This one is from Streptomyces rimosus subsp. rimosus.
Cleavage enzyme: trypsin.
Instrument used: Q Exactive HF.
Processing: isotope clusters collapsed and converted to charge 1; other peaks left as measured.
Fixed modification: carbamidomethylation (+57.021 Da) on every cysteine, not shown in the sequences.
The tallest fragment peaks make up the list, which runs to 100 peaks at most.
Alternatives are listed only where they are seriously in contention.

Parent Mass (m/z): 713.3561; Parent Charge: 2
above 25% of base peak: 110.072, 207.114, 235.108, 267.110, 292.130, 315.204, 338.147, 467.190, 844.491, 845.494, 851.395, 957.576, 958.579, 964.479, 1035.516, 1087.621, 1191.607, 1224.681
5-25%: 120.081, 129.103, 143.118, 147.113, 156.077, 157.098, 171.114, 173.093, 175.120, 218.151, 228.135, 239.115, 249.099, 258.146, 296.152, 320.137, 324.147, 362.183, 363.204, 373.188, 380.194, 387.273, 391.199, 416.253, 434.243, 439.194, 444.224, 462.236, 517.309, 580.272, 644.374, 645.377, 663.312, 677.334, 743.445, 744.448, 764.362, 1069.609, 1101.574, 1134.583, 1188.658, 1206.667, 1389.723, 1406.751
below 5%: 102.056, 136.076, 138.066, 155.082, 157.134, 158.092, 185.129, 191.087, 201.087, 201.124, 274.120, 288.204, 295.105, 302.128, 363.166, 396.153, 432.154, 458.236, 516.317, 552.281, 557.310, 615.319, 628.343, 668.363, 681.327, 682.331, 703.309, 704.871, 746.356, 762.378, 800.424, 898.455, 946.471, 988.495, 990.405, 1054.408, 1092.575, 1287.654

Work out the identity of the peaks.
1035.516 = y10, 292.130 = b3, 207.114 = a2, 851.395 = y8, 315.204 = y3, 964.479 = y9, 235.108 = b2, 1191.607 = y12, 129.103 = y1-H2O, 764.362 = y7, 363.204 = a4, 228.135 = int(GVA), 416.253 = y4, 444.224 = b5-H2O, 147.113 = y1, 462.236 = b5, 120.081 = immonium F, 391.199 = b4, 677.334 = y6, 373.188 = b4-H2O, 1134.583 = y11, 218.151 = y2, 434.243 = a5, 274.120 = b3-H2O, 557.310 = b6-H2O, 746.356 = y7-H2O, 946.471 = y9-H2O, 201.124 = y2-NH3

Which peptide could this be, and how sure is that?
SFGVALSSCTTPAK
Match confidence: secure
Other candidates: nothing close

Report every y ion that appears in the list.
y1, y2, y3, y4, y6, y7, y8, y9, y10, y11 and y12.

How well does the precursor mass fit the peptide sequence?
Using the theoretical m/z of 713.3558, one obtains an error of +0.5 ppm.